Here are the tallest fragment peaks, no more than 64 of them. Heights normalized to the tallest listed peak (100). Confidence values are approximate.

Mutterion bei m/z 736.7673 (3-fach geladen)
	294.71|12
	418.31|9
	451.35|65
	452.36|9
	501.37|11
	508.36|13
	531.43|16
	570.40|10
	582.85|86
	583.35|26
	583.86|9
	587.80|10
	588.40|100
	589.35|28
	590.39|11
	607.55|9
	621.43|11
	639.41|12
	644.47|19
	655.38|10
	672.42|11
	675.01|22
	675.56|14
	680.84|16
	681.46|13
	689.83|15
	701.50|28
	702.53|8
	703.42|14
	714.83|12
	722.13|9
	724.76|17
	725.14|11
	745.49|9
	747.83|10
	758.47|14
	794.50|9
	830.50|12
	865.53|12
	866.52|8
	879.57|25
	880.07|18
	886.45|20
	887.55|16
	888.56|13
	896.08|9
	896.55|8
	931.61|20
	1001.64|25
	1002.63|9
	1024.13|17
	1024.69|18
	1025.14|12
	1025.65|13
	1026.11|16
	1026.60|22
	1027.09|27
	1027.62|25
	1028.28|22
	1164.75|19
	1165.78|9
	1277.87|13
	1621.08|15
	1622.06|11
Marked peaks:
y1	451.35
y2	588.40
y2^2	294.71
y3	701.50
y4	830.50
y5	931.61
y12^2	896.08
b1	418.31
b2	531.43
b3	644.47
b4	758.47
b6	1001.64
b6^2	501.37
b7	1164.75
b7^2	582.85
b8	1277.87
b8^2	639.41
b9^2	689.83
b11	1621.08
b12^2	879.57
y2-H2O	570.40
y6-NH3	1027.62
b10-H2O^2	745.49
y1+i	452.36
y2+i	589.35
y3+i	702.53
b6+i	1002.63
b7+i	1165.78
b11+i	1622.06
Peptide: [TMTpro]-LILNENYLTELHK[TMTpro] [99%]
Mods: a TMTpro tag on the N-terminus and a TMTpro tag on K13
Theoretical neutral mass: 2207.2811 Da
Share of listed intensity explained: 57%
Order taken from the database: E5-N6

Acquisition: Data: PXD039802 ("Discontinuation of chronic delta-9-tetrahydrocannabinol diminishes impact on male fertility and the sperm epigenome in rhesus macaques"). Source species: Macaca mulatta. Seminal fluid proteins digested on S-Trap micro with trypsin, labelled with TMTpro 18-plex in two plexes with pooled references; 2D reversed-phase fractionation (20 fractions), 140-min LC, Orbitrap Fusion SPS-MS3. Recorded for this sample: run type: fraction series; material: seminal fluid; mixed conditions: pre-THC, moderate THC, heavy THC and post-discontinuation samples plus pooled reference. Digestion of the proteins employed trypsin. Instrument | Orbitrap Fusion. Fragment masses are of low resolution, good to about 0.5 m/z.